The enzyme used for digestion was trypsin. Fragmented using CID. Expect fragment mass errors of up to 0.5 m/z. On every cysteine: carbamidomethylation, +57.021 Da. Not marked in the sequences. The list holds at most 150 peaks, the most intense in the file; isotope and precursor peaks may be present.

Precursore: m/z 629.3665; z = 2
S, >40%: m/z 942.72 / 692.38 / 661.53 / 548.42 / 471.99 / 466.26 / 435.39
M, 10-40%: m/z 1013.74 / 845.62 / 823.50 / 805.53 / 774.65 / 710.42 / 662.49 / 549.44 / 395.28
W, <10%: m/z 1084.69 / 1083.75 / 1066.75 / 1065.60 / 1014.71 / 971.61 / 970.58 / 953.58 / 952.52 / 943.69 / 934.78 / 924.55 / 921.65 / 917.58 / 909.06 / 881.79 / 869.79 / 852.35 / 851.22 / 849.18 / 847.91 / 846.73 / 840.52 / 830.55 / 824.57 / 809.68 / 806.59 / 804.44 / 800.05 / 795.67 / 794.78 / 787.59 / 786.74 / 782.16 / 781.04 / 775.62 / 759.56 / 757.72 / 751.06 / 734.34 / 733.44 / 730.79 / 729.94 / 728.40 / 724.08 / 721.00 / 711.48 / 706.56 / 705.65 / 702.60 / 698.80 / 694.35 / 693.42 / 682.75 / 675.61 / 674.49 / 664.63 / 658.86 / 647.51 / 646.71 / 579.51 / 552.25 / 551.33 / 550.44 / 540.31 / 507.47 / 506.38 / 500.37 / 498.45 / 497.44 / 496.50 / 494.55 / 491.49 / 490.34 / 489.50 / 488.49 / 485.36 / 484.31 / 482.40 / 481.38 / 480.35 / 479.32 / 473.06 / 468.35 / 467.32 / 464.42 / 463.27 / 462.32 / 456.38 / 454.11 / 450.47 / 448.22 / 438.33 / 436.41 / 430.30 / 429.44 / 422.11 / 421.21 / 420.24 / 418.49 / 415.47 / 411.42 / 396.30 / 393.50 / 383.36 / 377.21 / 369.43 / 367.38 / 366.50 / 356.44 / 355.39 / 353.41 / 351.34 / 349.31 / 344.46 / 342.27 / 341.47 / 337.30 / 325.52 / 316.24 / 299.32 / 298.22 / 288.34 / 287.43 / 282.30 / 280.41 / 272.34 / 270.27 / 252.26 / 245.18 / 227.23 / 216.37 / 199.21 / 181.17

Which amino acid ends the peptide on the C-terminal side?
Arginine, R.

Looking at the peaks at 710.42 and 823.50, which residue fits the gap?
The difference is 113.08, which corresponds to leucine or isoleucine (L/I), residue mass 113.08.

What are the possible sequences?
EDAPALLLFLR (confidence 0.99)

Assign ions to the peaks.
b2 = 245.18, y2 = 288.34, b3-H2O = 298.22, b3 = 316.24, b4-H2O = 395.28, b4-H2O isotope = 396.30, y3 = 435.39, y3 isotope = 436.41, b5-H2O = 466.26, b5-H2O isotope = 467.32, y8++ = 471.99, b5 = 484.31, b5 isotope = 485.36, y4 = 548.42, y4 isotope = 549.44, y5 = 661.53, y5 isotope = 662.49, b7-H2O = 692.38, b7-H2O isotope = 693.42, b7 = 710.42, b7 isotope = 711.48, y6 = 774.65, y6 isotope = 775.62, b8-H2O = 805.53, b8-H2O isotope = 806.59, b8 = 823.50, b8 isotope = 824.57, y7 = 845.62, y7 isotope = 846.73, y8 = 942.72, y8 isotope = 943.69, b9-H2O = 952.52, b9-H2O isotope = 953.58, b9 = 970.58, b9 isotope = 971.61, y9 = 1013.74, y9 isotope = 1014.71, b10-H2O = 1065.60, b10-H2O isotope = 1066.75, b10 = 1083.75, b10 isotope = 1084.69

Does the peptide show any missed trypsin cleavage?
It has none.

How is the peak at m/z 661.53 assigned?
Assignment for m/z 661.53: y5, i.e. the last 5 residues (LLFLR), charge 1+.

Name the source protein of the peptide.
NADH-quinone oxidoreductase subunit C/D (nuoC, Q6MIR5, Bdellovibrio bacteriovorus), residues 36 to 46.